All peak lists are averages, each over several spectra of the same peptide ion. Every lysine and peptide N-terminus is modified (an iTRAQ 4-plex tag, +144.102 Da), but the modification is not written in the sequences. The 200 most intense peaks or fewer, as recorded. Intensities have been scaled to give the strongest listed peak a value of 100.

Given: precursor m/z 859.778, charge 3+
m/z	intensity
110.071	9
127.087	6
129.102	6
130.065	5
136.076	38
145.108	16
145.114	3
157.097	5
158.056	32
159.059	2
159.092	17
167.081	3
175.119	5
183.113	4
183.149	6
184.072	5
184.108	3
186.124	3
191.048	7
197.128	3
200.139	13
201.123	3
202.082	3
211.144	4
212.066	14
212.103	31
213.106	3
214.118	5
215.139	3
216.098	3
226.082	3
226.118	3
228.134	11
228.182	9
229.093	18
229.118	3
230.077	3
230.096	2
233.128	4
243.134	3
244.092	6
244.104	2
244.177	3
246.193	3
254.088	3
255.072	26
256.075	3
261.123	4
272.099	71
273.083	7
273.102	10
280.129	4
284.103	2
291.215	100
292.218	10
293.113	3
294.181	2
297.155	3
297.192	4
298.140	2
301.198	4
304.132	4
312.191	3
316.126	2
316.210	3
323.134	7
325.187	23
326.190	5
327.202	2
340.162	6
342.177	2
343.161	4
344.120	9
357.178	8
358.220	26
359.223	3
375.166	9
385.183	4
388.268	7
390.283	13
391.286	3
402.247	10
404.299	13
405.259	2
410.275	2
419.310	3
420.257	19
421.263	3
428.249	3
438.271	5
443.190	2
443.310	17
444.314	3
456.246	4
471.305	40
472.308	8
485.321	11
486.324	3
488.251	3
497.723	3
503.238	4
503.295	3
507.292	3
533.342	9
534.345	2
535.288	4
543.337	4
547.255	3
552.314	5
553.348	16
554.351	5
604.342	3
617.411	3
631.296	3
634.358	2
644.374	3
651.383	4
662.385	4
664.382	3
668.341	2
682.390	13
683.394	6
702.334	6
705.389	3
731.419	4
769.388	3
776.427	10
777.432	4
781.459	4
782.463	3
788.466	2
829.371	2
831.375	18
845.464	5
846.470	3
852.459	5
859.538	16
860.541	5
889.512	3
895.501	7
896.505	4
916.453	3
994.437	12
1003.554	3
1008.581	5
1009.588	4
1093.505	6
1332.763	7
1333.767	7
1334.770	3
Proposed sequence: VNIPYNLSNNDWNINEIEK, probability 0.99
Elemental formula: C109[13C]6H177N29[15N]2O36; Stretches of unproven order: P4-Y5, L7-W12
Annotation:
ion	m/z
y1	291.215
y2	420.257
y3	533.342
y4	662.385
y5	776.427
y6	889.512
y7	1003.554
b1	244.177
b2	358.220
b3	471.305
b5	731.419
b6	845.464
y2-H2O	402.247
y4-H2O	644.374
a3	443.310
int SNN	316.126
int NIP	325.187
int NIN	342.177
int NND	344.120
int INE	357.178
int PYN	375.166
int NIPY	488.251
Y immonium	136.076
W immonium	159.092
intact tag	145.108
y1 13C	292.218
int NIP 13C	326.190
b2 13C	359.223
y2 13C	421.263
a3 13C	444.314
b3 13C	472.308
y3 13C	534.345
y5 13C	777.432
b6 13C	846.470

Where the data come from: In terms of species, the sample is from Plasmodium falciparum. Ions fragmented via HCD.